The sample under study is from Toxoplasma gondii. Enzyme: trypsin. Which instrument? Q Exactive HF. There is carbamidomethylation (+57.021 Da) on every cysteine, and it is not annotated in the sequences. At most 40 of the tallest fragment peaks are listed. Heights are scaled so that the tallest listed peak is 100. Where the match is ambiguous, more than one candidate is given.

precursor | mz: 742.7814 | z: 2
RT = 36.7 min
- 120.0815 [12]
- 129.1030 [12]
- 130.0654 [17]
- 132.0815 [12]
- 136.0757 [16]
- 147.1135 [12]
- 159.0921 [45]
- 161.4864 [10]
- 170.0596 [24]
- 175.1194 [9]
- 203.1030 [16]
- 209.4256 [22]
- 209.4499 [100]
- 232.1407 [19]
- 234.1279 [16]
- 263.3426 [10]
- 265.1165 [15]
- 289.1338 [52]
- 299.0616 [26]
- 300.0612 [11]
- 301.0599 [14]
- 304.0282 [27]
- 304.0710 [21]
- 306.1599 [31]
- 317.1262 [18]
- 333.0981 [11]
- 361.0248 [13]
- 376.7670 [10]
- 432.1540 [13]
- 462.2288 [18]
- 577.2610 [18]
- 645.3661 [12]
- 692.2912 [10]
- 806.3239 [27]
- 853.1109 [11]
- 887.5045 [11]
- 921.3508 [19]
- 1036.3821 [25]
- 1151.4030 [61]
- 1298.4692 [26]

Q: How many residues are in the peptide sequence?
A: Peptide length = 12 residues.

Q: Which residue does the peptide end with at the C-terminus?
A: R = arginine.

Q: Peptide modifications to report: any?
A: No modification to report.

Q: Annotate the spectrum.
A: 175.1194 y1 +R | 232.1407 y2 +G | 462.2288 y4 +TE | 577.2610 y5 +D | 692.2912 y6 +D | 806.3239 y7 +N | 921.3508 y8 +D | 1036.3821 y9 +D | 1151.4030 y10 +D | 1298.4692 y11 +F | 306.1599 a2 | 120.0815 Imm-F | 159.0921 Imm-W

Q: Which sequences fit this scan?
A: WFDDDNDDTEGR 0.99

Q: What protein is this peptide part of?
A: Uncharacterized protein (TGME49_315270, A0A125YNA3), residues 711 to 722.

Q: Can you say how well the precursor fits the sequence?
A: The error is -0.4 ppm relative to the theoretical m/z of 742.7817.